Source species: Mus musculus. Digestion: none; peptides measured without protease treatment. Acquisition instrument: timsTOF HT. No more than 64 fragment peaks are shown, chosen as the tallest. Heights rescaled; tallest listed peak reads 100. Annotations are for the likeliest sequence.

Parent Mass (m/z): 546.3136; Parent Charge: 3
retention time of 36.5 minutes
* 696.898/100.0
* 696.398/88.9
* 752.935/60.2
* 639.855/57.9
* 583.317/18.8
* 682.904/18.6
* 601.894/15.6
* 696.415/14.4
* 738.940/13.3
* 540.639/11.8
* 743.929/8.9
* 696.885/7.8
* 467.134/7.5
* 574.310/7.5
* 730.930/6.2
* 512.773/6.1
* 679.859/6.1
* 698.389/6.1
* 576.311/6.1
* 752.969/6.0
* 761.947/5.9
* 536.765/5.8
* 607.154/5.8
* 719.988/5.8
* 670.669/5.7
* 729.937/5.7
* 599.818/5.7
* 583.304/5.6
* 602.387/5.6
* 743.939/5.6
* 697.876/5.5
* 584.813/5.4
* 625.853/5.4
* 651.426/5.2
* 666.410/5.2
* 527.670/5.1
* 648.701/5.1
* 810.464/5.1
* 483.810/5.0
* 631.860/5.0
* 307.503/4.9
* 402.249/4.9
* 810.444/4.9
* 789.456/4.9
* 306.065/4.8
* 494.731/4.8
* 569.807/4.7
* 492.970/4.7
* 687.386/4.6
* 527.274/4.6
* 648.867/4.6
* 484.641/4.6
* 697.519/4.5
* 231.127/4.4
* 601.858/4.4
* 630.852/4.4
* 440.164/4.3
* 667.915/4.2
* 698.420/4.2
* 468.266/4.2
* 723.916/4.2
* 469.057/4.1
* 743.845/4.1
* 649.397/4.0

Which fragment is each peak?
- 667.915: y11(2+)
- 440.164: b3 +[Acetyl]-MEH
- 583.317: b9(2+)
- 639.855: b10(2+) +L
- 696.398: b11(2+) +L
- 752.935: b12(2+) +L
- 723.916: y12-NH3(2+)
- 574.310: b9-H2O(2+)
- 630.852: b10-H2O(2+)
- 687.386: b11-H2O(2+)
- 743.929: b12-H2O(2+)
- 540.639: precursor-NH3(3+)
- 696.898: b11(2+) 13C

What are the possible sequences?
[Acetyl]-MEHSKQIRILLLN - confident